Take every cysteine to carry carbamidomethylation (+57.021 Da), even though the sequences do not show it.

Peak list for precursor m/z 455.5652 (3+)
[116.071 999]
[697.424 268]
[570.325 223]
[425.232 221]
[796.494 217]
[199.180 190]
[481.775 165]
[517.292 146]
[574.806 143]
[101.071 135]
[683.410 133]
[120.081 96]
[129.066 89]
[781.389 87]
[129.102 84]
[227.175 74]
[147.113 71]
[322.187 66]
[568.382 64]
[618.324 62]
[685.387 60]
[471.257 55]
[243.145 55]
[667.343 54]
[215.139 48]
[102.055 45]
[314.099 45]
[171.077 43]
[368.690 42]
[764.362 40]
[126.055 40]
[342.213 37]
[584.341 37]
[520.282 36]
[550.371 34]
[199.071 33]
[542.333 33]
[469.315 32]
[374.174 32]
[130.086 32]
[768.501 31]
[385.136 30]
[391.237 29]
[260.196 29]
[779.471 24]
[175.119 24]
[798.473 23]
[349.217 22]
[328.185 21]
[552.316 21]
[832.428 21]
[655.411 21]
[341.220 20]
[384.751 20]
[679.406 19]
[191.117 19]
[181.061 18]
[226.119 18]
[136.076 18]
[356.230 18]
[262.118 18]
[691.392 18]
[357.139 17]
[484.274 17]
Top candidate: ESDAILREEFR
How sure: secure, 99%
Not ruled out: none
Formula: C58H93N17O21; Calculated mass: 1363.6732 Da; Precursor error: +0.4 ppm; Matched intensity: 24%; Cleavages seen: 9 of 10; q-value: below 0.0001; Order not fixed by the main ion series: R7-E8
Fragment matches: 175.119 [y1], 322.187 [y2], 226.119 [y3 2+], 368.690 [y5 2+], 425.232 [y6 2+], 481.775 [y7 2+], 517.292 [y8 2+], 574.806 [y9 2+], 618.324 [y10 2+], 832.428 [y6-NH3], 199.071 [b2-H2O], 314.099 [b3-H2O], 385.136 [b4-H2O], 102.055 [a1], 120.081 [imm F]
Likely co-fragmented peptide: ILNKVEVP (2+, m/z 456.28): 116.071 [y1], 215.139 [y2], 227.175 [b2], 341.220 [b3], 469.315 [b4], 568.382 [b5], 685.387 [y6], 697.424 [b6], 796.494 [b7], 798.473 [y7]

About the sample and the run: The sample was digested using trypsin. MS instrument: Orbitrap Exploris 480 | fragmentation: HCD.